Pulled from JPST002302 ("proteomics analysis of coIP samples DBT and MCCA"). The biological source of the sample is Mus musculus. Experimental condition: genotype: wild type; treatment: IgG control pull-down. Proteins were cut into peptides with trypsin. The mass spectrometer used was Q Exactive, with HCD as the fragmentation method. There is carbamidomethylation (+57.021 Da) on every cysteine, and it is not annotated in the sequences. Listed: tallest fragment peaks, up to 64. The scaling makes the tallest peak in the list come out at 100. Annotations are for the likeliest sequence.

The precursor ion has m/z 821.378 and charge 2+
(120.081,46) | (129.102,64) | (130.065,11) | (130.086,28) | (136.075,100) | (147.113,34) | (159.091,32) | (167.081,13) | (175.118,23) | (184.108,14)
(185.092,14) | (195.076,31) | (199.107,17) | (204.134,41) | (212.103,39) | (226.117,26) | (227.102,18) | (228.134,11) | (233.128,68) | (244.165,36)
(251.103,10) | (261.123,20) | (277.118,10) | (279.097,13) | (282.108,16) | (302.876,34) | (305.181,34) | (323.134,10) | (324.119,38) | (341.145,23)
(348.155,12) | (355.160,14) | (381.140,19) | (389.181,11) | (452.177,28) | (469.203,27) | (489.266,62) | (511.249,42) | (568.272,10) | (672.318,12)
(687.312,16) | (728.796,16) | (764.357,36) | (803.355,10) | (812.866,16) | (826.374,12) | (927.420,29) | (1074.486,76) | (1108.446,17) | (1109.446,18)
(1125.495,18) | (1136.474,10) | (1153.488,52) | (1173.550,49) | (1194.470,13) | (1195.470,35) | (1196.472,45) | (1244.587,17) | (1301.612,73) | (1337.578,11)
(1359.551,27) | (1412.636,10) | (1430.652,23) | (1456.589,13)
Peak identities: 147.113 y1, 204.134 y2, 305.181 y3, 489.266 y5, 826.374 y7, 927.420 y8, 1074.486 y9, 1173.550 y10, 1244.587 y11, 1301.612 y12, 1430.652 y13, 764.357 y14 2+, 212.103 b2, 341.145 b3, 469.203 b5, 568.272 b6, 1153.488 b10, 1337.578 b12, 129.102 y1-H2O, 130.086 y1-NH3, 1412.636 y13-H2O, 195.076 b2-NH3, 323.134 b3-H2O, 324.119 b3-NH3, 381.140 b4-NH3, 452.177 b5-NH3, 1136.474 b10-NH3, 184.108 a2, 1125.495 a10, 812.866 parent-NH3 2+, 167.081 internal PS-H2O, 185.092 internal PS, 199.107 internal PE-CO, 227.102 internal PE, 228.134 internal GAV, 355.160 internal PEGA, 120.081 F immonium, 159.091 W immonium
Candidate peptides:
- NPEGAVFTWEPSTGK and a sodium ion in place of a proton (+21.982 Da), position not fixed by the fragments - 90%